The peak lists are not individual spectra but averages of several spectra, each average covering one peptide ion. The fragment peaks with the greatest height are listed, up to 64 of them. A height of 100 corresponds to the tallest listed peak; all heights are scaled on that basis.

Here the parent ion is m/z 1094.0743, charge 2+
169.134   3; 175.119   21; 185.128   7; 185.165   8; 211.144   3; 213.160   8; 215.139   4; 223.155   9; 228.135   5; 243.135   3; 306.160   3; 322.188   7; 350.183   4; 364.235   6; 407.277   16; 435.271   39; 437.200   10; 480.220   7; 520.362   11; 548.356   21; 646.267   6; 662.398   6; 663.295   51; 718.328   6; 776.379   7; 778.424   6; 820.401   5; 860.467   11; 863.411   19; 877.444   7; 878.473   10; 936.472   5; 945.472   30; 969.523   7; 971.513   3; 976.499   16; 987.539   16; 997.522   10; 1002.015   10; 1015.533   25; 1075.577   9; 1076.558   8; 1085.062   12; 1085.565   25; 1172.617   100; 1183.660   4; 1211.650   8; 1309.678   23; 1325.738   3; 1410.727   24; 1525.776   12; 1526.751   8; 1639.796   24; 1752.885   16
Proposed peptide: IAIHLNDTHPVLSIPEMMR
Estimated confidence: 0.99
Molecular formula: C96H159N27O27S2
Calculated monoisotopic mass: 2186.1340 Da
Protein: Glycogen phosphorylase (glgP, P0AC86)
Residues: 315-333
Protein's organism: Escherichia coli
Residues the ladder does not order: I1-A2, P10-V11, P15-E16
Fragment ions:
175.119: y1
185.128: b2
185.165: internal-VL-CO
211.144: internal-IP
213.160: internal-VL
228.135: internal-LN
306.160: y2
322.188: internal-AIH
364.235: internal-IHL
407.277: a4
435.271: b4
437.200: y3
480.220: internal-HLND
520.362: a5
548.356: b5
646.267: y5-NH3
662.398: b6
663.295: y5
776.379: y6
820.401: y14^2
860.467: b8-H2O
863.411: y7
878.473: b8
936.472: y16-H2O^2
945.472: y16^2
976.499: y8
987.539: a9
997.522: b9-H2O
1002.015: y17^2
1015.533: b9
1085.062: precursor-H2O^2
1085.565: precursor-NH3^2
1172.617: y10
1183.660: a11
1211.650: b11
1309.678: y11
1410.727: y12
1639.796: y14
1752.885: y15

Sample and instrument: The sample material stems from Escherichia coli. Method used for fragmentation: HCD.